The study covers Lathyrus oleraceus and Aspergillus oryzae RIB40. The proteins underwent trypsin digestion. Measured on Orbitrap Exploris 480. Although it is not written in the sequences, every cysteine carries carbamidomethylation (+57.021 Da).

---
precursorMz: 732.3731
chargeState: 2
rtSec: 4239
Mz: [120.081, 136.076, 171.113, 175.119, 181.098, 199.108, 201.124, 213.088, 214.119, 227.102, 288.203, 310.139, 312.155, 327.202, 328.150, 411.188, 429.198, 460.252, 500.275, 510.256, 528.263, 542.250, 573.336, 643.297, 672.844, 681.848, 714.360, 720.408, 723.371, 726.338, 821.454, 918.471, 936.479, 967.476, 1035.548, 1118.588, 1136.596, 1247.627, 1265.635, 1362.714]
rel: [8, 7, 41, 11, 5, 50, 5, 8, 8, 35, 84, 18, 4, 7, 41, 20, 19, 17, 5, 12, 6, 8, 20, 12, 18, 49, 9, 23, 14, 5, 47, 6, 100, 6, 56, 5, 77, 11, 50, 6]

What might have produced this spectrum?
TPETVDTFLGDLR, 99%

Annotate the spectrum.
120.081 is imm F | 171.113 is a2+ | 175.119 is y1+ | 181.098 is b2-H2O+ | 199.108 is b2+ | 201.124 is TV internal | 227.102 is PE internal | 288.203 is y2+ | 310.139 is b3-H2O+ | 328.150 is b3+ | 411.188 is b4-H2O+ | 429.198 is b4+ | 460.252 is y4+ | 500.275 is a5+ | 510.256 is b5-H2O+ | 528.263 is b5+ | 542.250 is PETVD internal | 573.336 is y5+ | 643.297 is b6+ | 672.844 is y12-H2O++ | 681.848 is y12++ | 720.408 is y6+ | 723.371 is prec-H2O++ | 726.338 is b7-H2O+ | 821.454 is y7+ | 918.471 is y8-H2O+ | 936.479 is y8+ | 1035.548 is y9+ | 1118.588 is y10-H2O+ | 1136.596 is y10+ | 1247.627 is y11-H2O+ | 1265.635 is y11+

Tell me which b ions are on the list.
b2, b3, b4, b5 and b6.

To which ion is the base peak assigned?
m/z: 936.479 | Ion: y8+ | Description: the last 8 residues (DTFLGDLR), charge 1+

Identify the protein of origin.
DNA, SC005 (AO090005000457, Q2USE5, Aspergillus oryzae), residues 279 to 291.